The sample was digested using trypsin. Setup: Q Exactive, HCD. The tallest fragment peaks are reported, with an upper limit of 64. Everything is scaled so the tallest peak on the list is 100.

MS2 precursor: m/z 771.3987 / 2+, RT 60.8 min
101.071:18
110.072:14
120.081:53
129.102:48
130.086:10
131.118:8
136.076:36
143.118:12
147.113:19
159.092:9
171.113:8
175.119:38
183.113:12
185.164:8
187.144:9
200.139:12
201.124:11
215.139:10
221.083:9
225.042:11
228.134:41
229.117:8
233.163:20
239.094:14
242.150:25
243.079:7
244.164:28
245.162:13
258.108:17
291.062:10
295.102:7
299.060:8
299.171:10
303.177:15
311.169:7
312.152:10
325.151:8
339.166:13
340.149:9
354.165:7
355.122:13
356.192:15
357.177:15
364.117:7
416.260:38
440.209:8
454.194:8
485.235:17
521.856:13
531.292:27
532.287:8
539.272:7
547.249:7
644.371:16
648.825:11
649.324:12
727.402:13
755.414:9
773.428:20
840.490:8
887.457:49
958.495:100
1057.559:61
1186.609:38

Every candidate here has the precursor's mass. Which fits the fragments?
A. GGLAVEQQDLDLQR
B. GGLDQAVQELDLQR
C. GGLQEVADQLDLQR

Select C (GGLQEVADQLDLQR).

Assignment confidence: confident, 99%
Fragment matches:
101.07	imm Q
143.12	int(GL-CO)
171.11	int(GL)
175.12	y1
200.14	a3
201.12	int(EV-CO)
228.13	b3
229.12	int(EV)
242.15	int(LQ)
258.11	int(QE)
299.17	int(GLQ)
303.18	y2
339.17	b4-NH3
356.19	b4
357.18	int(QEV)
416.26	y3
485.24	b5
531.29	y4
644.37	y5
648.83	y11-H2O++
649.32	y11-NH3++
887.46	y7
958.50	y8
1057.56	y9
1186.61	y10